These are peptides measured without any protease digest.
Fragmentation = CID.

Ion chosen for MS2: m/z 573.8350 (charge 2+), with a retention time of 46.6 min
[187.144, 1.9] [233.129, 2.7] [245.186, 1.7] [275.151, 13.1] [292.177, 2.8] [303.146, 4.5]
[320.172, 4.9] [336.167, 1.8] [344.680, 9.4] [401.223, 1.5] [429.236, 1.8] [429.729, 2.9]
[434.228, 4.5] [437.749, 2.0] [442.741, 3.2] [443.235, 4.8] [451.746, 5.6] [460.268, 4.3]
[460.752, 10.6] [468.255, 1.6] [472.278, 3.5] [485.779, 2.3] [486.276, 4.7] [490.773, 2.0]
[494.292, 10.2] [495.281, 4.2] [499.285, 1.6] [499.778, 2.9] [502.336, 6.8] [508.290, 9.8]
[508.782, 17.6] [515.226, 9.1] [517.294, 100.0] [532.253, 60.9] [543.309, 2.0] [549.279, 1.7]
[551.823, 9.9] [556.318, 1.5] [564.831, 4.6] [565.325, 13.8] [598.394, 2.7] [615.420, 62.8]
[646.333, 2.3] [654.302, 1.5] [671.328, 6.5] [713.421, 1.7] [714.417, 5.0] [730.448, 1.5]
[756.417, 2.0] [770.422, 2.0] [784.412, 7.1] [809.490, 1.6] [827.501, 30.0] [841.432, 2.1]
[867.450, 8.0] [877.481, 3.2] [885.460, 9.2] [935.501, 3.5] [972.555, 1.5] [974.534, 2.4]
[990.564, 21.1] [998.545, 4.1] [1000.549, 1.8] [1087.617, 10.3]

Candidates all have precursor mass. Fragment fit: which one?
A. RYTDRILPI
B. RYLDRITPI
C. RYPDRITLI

Answer: C
b and y ion matches: 4 for A, 5 for B and 11 for C.

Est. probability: 0.99
Interpreted peaks: y2 +LI (245.186) | y5 +RIT (615.420) | y6 +D (730.448) | y7 +P (827.501) | y8 +Y (990.564) | b2 +RY (320.172) | b4 +PD (532.253) | b5++ +R (344.680) | b6++ +I (401.223) | b7++ +T (451.746) | b8++ +L (508.290) | y5-NH3 (598.394) | y6-NH3 (713.421) | y7-H2O (809.490) | y8-H2O (972.555) | b2-NH3 (303.146) | b4-NH3 (515.226) | b5-NH3 (671.328) | b5-NH3++ (336.167) | b6-NH3 (784.412) | b7-NH3 (885.460) | b7-H2O++ (442.741) | b7-NH3++ (443.235) | b8-NH3 (998.545) | b8-H2O++ (499.285) | b8-NH3++ (499.778) | a2 (292.177) | prec-H2O++ (564.831) | prec-NH3++ (565.325)